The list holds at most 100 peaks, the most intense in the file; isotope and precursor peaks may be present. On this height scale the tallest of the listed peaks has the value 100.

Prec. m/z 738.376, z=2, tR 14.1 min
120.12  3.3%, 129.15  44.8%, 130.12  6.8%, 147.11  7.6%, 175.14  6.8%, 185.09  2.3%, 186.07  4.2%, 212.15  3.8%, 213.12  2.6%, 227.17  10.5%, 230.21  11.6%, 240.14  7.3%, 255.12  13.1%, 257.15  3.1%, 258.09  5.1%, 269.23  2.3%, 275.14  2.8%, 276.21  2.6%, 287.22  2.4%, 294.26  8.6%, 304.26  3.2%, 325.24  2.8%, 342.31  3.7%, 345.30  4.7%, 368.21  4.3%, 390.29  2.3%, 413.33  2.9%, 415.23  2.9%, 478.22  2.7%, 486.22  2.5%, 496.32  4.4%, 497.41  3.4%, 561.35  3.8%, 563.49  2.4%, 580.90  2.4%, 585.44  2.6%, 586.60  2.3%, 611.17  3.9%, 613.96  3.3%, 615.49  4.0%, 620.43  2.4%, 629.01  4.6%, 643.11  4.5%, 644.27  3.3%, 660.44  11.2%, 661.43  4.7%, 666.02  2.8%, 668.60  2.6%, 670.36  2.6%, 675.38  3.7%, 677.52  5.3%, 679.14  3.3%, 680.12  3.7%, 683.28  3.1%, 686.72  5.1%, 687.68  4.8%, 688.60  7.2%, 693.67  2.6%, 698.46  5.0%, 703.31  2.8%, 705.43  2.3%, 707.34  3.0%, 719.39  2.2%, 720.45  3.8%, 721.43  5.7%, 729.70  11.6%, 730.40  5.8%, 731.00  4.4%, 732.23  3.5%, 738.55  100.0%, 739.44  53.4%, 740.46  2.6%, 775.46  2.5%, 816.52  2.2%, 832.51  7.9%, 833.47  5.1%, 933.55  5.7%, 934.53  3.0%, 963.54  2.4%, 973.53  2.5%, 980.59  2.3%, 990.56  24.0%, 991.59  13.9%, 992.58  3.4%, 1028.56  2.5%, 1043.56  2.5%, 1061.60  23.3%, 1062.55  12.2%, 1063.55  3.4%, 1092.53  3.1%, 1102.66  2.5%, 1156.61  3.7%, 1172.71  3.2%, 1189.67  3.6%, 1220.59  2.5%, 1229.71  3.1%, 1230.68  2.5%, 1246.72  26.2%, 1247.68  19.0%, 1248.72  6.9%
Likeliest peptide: TKGQAGTGDVSEAVR
Reliability: 0.99
Also possible: n/a
Molecular formula: C59H102N20O24; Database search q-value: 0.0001; Source protein: pyridoxal 5'-phosphate synthase (glutamine hydrolyzing) (A0A913XTY1); Protein positions: 255-269; Taxon: Exaiptasia diaphana; Order taken from the database: T1-K2, S11-E12, A13-V14
Fragment assignments: 175.14 y1, 212.15 b2-H2O, 230.21 b2, 257.15 y2-NH3, 269.23 b3-H2O, 287.22 b3, 345.30 y3, 415.23 b4, 561.35 y5, 660.44 y6, 661.43 y6 isotope, 729.70 prec-H2O++, 775.46 y7, 816.52 b9, 832.51 y8, 833.47 y8 isotope, 933.55 y9, 934.53 y9 isotope, 973.53 y10-NH3, 990.56 y10, 991.59 y10 isotope, 1043.56 y11-H2O, 1061.60 y11, 1062.55 y11 isotope, 1172.71 y12-NH3, 1189.67 y12, 1229.71 y13-NH3, 1230.68 y13-NH3 isotope, 1246.72 y13, 1247.68 y13 isotope

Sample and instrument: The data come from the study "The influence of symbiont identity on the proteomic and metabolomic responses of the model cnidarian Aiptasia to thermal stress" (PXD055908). Organism of origin: Exaiptasia diaphana. Experimental condition: material: host tissue fraction (symbionts removed). The proteins had been digested by trypsin. Instrument: Orbitrap Fusion Lumos (fragmentation by HCD). Low-resolution MS/MS; allow 0.5 m/z on fragment masses.